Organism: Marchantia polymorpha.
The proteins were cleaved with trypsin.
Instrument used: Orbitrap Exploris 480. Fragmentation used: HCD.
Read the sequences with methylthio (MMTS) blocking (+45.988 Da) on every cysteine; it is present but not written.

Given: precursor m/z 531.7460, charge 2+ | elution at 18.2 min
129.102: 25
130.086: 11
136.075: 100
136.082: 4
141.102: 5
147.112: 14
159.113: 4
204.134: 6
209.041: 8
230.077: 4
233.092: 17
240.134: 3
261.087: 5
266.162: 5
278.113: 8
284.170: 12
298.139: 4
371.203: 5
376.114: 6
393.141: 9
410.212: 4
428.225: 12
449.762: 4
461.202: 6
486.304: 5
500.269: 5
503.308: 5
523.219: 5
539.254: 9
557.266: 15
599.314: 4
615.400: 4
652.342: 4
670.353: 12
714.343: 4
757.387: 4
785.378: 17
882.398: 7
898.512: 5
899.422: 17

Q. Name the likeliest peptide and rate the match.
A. YNDLEGSHK
Estimated probability: 99%
Other possibilities: nothing close

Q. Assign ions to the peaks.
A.
y1 147.11
y2 284.17
y3 371.20
y4 428.23
y5 557.27
y6 670.35
y7 785.38
y8 899.42
b2 278.11
b3 393.14
y1-H2O 129.10
y1-NH3 130.09
y2-H2O 266.16
y4-H2O 410.21
y5-H2O 539.25
y6-H2O 652.34
y8-NH3 882.40
b2-NH3 261.09
b3-NH3 376.11
ND internal 230.08
imm Y 136.08

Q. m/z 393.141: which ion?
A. For m/z 393.141, the assignment is b3: the first 3 residues (YND), charge 1+.

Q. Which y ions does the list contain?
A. y1, y2, y3, y4, y5, y6, y7 and y8.